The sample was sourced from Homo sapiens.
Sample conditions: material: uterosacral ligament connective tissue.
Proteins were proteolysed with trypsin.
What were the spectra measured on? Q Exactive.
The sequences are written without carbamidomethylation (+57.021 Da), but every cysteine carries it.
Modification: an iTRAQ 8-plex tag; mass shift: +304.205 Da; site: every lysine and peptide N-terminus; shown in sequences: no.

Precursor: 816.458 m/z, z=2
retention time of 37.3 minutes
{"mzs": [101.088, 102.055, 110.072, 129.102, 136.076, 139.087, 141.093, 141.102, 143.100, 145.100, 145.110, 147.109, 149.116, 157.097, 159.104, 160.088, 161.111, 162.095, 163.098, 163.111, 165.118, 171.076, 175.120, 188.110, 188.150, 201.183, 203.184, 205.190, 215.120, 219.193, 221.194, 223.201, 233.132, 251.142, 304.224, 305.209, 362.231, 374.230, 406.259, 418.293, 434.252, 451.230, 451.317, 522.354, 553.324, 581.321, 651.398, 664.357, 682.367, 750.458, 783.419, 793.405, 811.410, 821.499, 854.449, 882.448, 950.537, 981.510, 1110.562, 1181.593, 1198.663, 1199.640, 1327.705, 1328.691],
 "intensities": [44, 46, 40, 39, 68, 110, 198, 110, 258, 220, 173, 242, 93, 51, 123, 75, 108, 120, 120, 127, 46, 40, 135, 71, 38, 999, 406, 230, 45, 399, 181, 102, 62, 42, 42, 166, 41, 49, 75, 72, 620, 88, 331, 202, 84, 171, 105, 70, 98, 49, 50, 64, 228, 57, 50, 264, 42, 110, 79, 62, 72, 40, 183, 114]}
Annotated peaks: 451.317 y1 +K, 522.354 y2 +A, 651.398 y3 +E, 750.458 y4 +V, 821.499 y5 +A, 950.537 y6 +E, 1198.663 y8 +FT, 434.252 b1 +E, 581.321 b2 +F, 682.367 b3 +T, 811.410 b4 +E, 882.448 b5 +A, 981.510 b6 +V, 1110.562 b7 +E, 1181.593 b8 +A, 664.357 b3-H2O, 793.405 b4-H2O, 406.259 a1, 553.324 a2, 783.419 a4, 854.449 a5, 102.055 imm E, 305.209 cleaved tag
Match: EFTEAVEAK 99%
Elemental formula: C59[13C]14H118N16[15N]2O23; Theoretical neutral mass: 1630.9028 Da; Cleavages seen: 8 of 8; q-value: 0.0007; From protein: Prohibitin 1 (PHB1, P35232); Protein positions: 178-186; Taxon: Homo sapiens; Neutral mass: 1630.901 Da